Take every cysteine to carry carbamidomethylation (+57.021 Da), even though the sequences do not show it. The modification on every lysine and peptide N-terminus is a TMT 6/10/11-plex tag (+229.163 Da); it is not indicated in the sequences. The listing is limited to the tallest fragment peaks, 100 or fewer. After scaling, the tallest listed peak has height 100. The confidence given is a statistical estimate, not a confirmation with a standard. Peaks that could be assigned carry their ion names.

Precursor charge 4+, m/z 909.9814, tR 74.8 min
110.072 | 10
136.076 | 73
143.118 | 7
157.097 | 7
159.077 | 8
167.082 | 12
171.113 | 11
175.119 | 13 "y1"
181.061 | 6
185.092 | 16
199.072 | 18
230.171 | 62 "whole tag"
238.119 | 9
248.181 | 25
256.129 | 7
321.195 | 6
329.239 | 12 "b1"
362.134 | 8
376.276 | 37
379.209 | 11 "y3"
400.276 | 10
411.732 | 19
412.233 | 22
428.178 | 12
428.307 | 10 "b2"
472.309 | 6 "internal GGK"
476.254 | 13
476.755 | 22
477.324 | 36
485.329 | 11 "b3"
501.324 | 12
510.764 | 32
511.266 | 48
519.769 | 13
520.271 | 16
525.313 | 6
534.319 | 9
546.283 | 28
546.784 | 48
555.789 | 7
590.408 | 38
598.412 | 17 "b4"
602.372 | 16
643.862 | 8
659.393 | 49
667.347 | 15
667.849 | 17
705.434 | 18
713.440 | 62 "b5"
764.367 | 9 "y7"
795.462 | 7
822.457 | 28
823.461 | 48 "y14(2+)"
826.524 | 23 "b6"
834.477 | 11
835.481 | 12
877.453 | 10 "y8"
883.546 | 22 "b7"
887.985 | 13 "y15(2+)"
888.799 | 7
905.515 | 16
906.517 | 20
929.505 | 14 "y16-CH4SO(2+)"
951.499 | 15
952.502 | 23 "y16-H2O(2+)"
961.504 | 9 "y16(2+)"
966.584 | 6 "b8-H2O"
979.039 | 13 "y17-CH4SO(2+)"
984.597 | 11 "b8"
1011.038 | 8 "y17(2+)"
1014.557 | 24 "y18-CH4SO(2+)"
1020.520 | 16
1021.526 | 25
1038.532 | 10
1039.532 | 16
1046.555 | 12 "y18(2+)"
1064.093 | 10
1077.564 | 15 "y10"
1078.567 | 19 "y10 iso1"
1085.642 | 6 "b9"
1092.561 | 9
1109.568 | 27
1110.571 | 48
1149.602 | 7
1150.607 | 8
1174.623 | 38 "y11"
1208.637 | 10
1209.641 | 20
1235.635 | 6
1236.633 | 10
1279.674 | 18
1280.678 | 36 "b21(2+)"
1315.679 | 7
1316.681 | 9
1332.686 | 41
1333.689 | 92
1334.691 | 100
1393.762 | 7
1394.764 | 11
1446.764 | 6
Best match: VVGIDLGTTNSCVAVM[Oxidation]EGGKPTVIANAEGFR, probability 0.99
Formula: C151[13C]8H264N40[15N]2O50S2
Monoisotopic mass: 3635.9057 Da
Precursor mass error: -2.5 ppm
Bonds covered: 20 of 30
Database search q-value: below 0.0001
Observed mass: 3635.896 Da
Order not shown by the fragments: N10-V13, G18-K20, T22-V23, A25-E28, G29-F30
Likely also present: GLTTGYESAVAIPSAGDAEDLTK (3+), giving y1 376.276, b2 400.276, y2 477.324, b3 501.324, y3 590.408, b4 602.372, b5 659.393, y4 705.434, b6 822.457, y5 834.477, y6 905.515, b7 951.499, b8 1038.532, b9 1109.568, b10 1208.637, y10 1235.635, b11 1279.674, y11 1332.686

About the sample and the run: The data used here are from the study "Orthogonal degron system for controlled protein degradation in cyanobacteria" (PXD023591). The sample analysed here came from Synechococcus elongatus PCC 7942 = FACHB-805. Experimental condition: strain: PCC 7942; method: TMT labelling, nanoLC-MS/MS Q Exactive HF-X, HCD DDA; mixed conditions: uninduced, 2 h induced, 4 h induced degron system (3 replicates each). The peptides come from proteins digested with trypsin.